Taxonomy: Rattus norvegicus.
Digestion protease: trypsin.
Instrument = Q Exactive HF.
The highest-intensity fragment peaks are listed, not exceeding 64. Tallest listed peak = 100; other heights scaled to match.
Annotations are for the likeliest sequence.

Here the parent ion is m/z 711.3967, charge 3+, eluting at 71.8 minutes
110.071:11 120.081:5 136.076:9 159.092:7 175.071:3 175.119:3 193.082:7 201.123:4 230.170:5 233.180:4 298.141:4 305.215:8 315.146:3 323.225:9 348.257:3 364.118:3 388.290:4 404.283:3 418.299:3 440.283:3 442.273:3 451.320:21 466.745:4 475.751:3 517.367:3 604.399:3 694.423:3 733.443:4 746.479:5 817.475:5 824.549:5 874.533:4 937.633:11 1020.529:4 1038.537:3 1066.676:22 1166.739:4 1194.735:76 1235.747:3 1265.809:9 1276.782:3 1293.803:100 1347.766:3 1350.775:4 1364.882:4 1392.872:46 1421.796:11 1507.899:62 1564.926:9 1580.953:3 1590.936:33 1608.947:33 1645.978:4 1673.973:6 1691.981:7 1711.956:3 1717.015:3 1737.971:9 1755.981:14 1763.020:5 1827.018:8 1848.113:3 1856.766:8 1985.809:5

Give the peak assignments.
193.082 is y2, 824.549 is b2, 937.633 is b3, 1066.676 is b4, 1194.735 is b5, 1293.803 is b6, 1392.872 is b7, 1507.899 is b8, 1608.947 is b9, 1755.981 is b10, 1827.018 is b11, 175.071 is y2-18, 1276.782 is b6-17, 1590.936 is b9-18, 1691.981 is b10-64, 1737.971 is b10-18, 1763.020 is b11-64, 1166.739 is a5, 1265.809 is a6, 1364.882 is a7, 1580.953 is a9, 201.123 is int. LS, 364.118 is int. DTM[Oxidation], 305.215 is tag ion

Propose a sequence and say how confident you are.
[TMTpro]-SK[TMTpro]LEQVVDTM[Oxidation]ALSS 0.99

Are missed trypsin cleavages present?
Yes, 1; the enzyme did not cut after K2.

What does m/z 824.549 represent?
At m/z 824.549 the ion is b2, which denotes the first 2 residues (SK), charge 1+.

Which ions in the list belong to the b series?
b2, b3, b4, b5, b6, b7, b8, b9, b10 and b11.

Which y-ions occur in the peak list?
y2.